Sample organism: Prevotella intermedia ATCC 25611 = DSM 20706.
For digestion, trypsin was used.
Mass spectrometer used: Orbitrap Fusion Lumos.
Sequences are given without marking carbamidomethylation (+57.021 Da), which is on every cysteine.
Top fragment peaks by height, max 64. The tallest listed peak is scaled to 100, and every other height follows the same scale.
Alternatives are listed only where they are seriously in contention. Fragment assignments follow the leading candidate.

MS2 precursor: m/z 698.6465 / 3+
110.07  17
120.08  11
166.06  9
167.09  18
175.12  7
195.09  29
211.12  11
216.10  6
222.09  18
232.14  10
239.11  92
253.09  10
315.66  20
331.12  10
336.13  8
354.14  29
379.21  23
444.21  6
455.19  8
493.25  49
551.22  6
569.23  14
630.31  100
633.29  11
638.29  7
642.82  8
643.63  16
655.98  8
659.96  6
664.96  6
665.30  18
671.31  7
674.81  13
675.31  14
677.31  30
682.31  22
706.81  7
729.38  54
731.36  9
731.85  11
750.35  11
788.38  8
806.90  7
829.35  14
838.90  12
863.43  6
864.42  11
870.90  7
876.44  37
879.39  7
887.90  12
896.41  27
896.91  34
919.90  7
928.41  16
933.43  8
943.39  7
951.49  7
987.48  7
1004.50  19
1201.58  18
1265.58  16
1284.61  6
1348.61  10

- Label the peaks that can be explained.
  y1 +R = 175.12; y2 +G = 232.14; y3 +F = 379.21; y4 +N = 493.25; y5 +H = 630.31; y5++ = 315.66; y6 +V = 729.38; y7 +F = 876.44; y8 +Q = 1004.50; y11 +GGM[Oxidation] = 1265.58; y11++ = 633.29; y12++ +M[Oxidation] = 706.81; y15++ +TNL = 870.90; y16++ +D = 928.41; y17+++ +H = 664.96; b2 +TH = 239.11; b3 +D = 354.14; b4 +T = 455.19; b5 +N = 569.23; b6 +L = 682.31; b7 +M[Oxidation] = 829.35; b9 +GG = 943.39; y8-NH3 = 987.48; y11-CH4SO = 1201.58; y12-CH4SO = 1348.61; y12-CH4SO++ = 674.81; y15-CH4SO++ = 838.90; y16-CH4SO++ = 896.41; y16-NH3++ = 919.90; b3-H2O = 336.13; b5-H2O = 551.22; b9-CH4SO = 879.39; a2 = 211.12; precursor-CH4SO+++ = 677.31; TN internal = 216.10; HD internal = 253.09; DTN internal = 331.12; DTNL internal = 444.21; imm H = 110.07; imm F = 120.08; y12-CH4SO++ iso1 = 675.31; y16-CH4SO++ iso1 = 896.91

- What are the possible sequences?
  THDTNLM[Oxidation]GGM[Oxidation]QFVHNFGR
Certainty: near certain